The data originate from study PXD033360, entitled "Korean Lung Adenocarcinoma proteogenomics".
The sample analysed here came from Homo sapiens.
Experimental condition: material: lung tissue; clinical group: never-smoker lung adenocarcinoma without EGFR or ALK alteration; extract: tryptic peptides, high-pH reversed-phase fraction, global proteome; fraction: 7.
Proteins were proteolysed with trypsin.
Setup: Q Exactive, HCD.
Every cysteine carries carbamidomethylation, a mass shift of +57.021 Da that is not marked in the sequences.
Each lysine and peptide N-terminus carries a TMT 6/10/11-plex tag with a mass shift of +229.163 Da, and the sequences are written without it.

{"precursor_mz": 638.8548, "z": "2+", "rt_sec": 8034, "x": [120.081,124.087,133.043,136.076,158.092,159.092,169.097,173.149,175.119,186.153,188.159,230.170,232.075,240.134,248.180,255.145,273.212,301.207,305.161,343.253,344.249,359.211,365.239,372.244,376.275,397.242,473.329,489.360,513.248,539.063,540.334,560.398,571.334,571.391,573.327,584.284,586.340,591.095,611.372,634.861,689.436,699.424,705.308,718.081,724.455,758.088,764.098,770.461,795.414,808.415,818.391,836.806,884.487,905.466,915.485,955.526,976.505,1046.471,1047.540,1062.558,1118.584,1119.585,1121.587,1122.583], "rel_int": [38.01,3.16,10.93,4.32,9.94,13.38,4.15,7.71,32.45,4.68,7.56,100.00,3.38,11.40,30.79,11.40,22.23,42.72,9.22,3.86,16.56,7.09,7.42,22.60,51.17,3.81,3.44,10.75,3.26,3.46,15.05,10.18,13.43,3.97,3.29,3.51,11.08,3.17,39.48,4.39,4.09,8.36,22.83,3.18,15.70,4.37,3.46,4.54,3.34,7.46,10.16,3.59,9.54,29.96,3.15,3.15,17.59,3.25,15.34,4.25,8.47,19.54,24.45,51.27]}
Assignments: y1 175.12, y7 808.42, y8 905.47, y9 976.51, b1 301.21, b2 372.24, b4 540.33, b5 611.37, b6 724.46, b7 884.49, b8 955.53, y1-NH3 158.09, y2-NH3 305.16, a1 273.21, a2 344.25, APA internal 240.13, PAALC internal 513.25, PAALCA internal 584.28, Imm-F 120.08, Imm-C(cam) 133.04, intact tag 230.17
Suggested sequence: AAPAALCAFR
Certainty: very strong, 99%
Mods: only the fixed ones
Theoretical neutral mass: 1275.6961 Da
Error: -0.8 ppm
Bonds covered: 9 of 9
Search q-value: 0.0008
Stretches of unproven order: none